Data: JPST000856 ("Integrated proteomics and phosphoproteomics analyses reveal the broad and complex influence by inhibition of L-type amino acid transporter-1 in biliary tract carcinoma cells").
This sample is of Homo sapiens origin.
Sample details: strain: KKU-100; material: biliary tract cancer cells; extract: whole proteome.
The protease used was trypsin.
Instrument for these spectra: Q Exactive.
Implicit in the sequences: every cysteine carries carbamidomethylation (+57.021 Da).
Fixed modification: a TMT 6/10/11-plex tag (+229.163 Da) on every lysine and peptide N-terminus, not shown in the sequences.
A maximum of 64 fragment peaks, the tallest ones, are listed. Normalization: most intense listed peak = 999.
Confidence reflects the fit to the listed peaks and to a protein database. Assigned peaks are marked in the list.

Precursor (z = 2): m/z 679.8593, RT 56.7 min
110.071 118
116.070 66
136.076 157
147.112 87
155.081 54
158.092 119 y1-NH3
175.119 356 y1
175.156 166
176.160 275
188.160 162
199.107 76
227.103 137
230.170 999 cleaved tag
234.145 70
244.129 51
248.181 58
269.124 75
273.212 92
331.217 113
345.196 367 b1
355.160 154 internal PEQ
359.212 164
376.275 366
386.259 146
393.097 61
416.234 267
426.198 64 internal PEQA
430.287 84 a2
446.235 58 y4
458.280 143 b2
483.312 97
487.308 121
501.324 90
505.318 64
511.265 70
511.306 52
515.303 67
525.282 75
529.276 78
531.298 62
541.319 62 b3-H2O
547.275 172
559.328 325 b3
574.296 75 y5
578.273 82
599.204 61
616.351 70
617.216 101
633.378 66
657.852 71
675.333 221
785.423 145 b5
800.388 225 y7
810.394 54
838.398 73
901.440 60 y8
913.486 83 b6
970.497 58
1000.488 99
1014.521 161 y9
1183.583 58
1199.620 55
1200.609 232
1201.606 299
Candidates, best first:
- DLTPEQAAER (confidence 0.99)
Elemental formula: C54[13C]4H96N15[15N]O21 | Calculated monoisotopic mass: 1357.7040 Da | Mass error: -0.0 ppm | Matched intensity: 40% | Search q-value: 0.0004 | From protein: Galactose-1-phosphate uridylyltransferase (GALT, P07902) | Position in protein: 348-357 | Protein's organism: Homo sapiens | Measured neutral mass: 1357.704 Da